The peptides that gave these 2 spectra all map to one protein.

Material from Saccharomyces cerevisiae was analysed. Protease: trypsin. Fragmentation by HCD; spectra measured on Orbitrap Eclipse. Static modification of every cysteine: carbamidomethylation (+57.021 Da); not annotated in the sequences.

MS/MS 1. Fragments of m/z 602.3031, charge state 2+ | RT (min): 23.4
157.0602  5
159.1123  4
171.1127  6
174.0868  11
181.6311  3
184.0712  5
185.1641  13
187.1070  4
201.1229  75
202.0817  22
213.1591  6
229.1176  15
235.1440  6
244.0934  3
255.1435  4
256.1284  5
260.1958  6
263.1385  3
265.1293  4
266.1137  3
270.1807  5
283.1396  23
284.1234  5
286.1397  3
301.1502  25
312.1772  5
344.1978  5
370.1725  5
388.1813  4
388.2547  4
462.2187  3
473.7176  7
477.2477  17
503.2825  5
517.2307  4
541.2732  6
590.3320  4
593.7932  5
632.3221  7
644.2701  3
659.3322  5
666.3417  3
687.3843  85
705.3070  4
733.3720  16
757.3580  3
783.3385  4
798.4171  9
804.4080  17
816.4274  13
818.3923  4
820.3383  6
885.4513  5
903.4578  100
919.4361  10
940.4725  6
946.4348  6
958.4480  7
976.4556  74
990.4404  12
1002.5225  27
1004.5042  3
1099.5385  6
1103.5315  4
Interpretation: NSVSEPIGCIK
Estimated probability: 99%
Other candidates: none
Identified fragments:
157.0602  5 "unknown"
159.1123  4 "int SV-CO"
171.1127  6 "int IG"
174.0868  11 "a2"
181.6311  3 "unknown"
184.0712  5 "b2-H2O"
185.1641  13 "unknown"
187.1070  4 "int SV"
201.1229  75 "unknown"
202.0817  22 "b2"
213.1591  6 "unknown"
229.1176  15 "unknown"
235.1440  6 "unknown"
244.0934  3 "unknown"
255.1435  4 "unknown"
256.1284  5 "unknown"
260.1958  6 "y2"
263.1385  3 "unknown"
265.1293  4 "unknown"
266.1137  3 "unknown"
270.1807  5 "unknown"
283.1396  23 "b3-H2O"
284.1234  5 "b3-NH3"
286.1397  3 "unknown"
301.1502  25 "b3"
312.1772  5 "unknown"
344.1978  5 "y6²⁺"
370.1725  5 "b4-H2O"
388.1813  4 "b4"
388.2547  4 "unknown"
462.2187  3 "unknown"
473.7176  7 "unknown"
477.2477  17 "y4"
503.2825  5 "unknown"
517.2307  4 "unknown"
541.2732  6 "unknown"
590.3320  4 "y5"
593.7932  5 "precursor-NH3²⁺"
632.3221  7 "unknown"
644.2701  3 "unknown"
659.3322  5 "unknown"
666.3417  3 "unknown"
687.3843  85 "y6"
705.3070  4 "unknown"
733.3720  16 "unknown"
757.3580  3 "unknown"
783.3385  4 "unknown"
798.4171  9 "y7-H2O"
804.4080  17 "unknown"
816.4274  13 "y7"
818.3923  4 "unknown"
820.3383  6 "unknown"
885.4513  5 "y8-H2O"
903.4578  100 "y8"
919.4361  10 "unknown"
940.4725  6 "unknown"
946.4348  6 "unknown"
958.4480  7 "unknown"
976.4556  74 "unknown"
990.4404  12 "unknown"
1002.5225  27 "y9"
1004.5042  3 "unknown"
1099.5385  6 "unknown"
1103.5315  4 "unknown"

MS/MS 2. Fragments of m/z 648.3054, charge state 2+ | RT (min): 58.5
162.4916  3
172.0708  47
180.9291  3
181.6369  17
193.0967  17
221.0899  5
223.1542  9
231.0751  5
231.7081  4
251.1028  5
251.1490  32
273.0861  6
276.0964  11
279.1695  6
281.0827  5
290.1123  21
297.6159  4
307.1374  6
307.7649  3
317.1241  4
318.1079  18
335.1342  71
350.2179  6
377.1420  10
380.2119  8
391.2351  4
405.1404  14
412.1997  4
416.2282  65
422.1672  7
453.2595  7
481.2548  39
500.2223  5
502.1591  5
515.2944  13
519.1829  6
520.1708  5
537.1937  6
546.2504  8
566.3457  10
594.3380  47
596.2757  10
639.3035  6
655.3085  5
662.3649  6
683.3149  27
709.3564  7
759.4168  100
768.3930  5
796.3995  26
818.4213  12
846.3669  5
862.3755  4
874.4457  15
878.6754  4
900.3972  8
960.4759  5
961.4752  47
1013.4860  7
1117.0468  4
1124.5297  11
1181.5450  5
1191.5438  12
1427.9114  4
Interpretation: NGYSDPFVHIF
Estimated probability: 99%
Other candidates: none
Identified fragments:
162.4916  3 "unknown"
172.0708  47 "b2"
180.9291  3 "unknown"
181.6369  17 "unknown"
193.0967  17 "int GY-CO"
221.0899  5 "int GY"
223.1542  9 "int HI-CO"
231.0751  5 "unknown"
231.7081  4 "unknown"
251.1028  5 "int YS"
251.1490  32 "int HI"
273.0861  6 "unknown"
276.0964  11 "unknown"
279.1695  6 "y2"
281.0827  5 "unknown"
290.1123  21 "unknown"
297.6159  4 "unknown"
307.1374  6 "a3"
307.7649  3 "unknown"
317.1241  4 "b3-H2O"
318.1079  18 "b3-NH3"
335.1342  71 "b3"
350.2179  6 "int VHI"
377.1420  10 "unknown"
380.2119  8 "y6²⁺"
391.2351  4 "unknown"
405.1404  14 "b4-NH3"
412.1997  4 "unknown"
416.2282  65 "y3"
422.1672  7 "b4"
453.2595  7 "unknown"
481.2548  39 "int PFVH"
500.2223  5 "b9-H2O²⁺"
502.1591  5 "unknown"
515.2944  13 "y4"
519.1829  6 "b5-H2O"
520.1708  5 "b5-NH3"
537.1937  6 "b5"
546.2504  8 "unknown"
566.3457  10 "unknown"
594.3380  47 "int PFVHI"
596.2757  10 "unknown"
639.3035  6 "precursor-H2O²⁺"
655.3085  5 "unknown"
662.3649  6 "y5"
683.3149  27 "unknown"
709.3564  7 "unknown"
759.4168  100 "y6"
768.3930  5 "unknown"
796.3995  26 "unknown"
818.4213  12 "unknown"
846.3669  5 "unknown"
862.3755  4 "b8-H2O"
874.4457  15 "y7"
878.6754  4 "unknown"
900.3972  8 "unknown"
960.4759  5 "unknown"
961.4752  47 "y8"
1013.4860  7 "unknown"
1117.0468  4 "unknown"
1124.5297  11 "y9"
1181.5450  5 "unknown"
1191.5438  12 "unknown"
1427.9114  4 "unknown"

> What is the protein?
Tricalbin-3 (TCB3, Q03640).